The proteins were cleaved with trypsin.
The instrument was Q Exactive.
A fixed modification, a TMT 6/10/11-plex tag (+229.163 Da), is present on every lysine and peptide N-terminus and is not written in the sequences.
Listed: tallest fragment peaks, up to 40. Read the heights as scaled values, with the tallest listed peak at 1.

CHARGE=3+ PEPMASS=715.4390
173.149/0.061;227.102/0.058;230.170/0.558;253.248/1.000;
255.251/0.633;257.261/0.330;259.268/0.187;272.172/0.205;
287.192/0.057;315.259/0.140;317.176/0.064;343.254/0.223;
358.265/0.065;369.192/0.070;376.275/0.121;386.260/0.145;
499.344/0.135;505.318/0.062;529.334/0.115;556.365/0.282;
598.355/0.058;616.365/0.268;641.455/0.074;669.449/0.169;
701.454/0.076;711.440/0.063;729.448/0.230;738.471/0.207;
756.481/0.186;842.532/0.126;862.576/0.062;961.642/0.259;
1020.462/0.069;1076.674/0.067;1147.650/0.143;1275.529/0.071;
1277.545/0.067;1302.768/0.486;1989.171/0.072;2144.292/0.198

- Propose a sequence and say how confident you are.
  LWSLIPEDVKEK (firm)

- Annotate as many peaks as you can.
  {"376.28": "y1", "505.32": "y2", "862.58": "y3", "961.64": "y4", "1076.67": "y5", "1302.77": "y7", "343.25": "b1", "529.33": "b2", "616.37": "b3", "729.45": "b4", "842.53": "b5", "358.27": "y1-18", "598.36": "b3-18", "711.44": "b4-18", "315.26": "a1", "701.45": "a4", "2144.29": "parent", "230.17": "whole tag"}

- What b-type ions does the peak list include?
  b1, b2, b3, b4 and b5.

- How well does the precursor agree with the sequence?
  Calc. m/z 715.4360, error +4.2 ppm.

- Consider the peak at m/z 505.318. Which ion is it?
  You are looking at y2 at m/z 505.318, which corresponds to the last 2 residues (EK), charge 1+.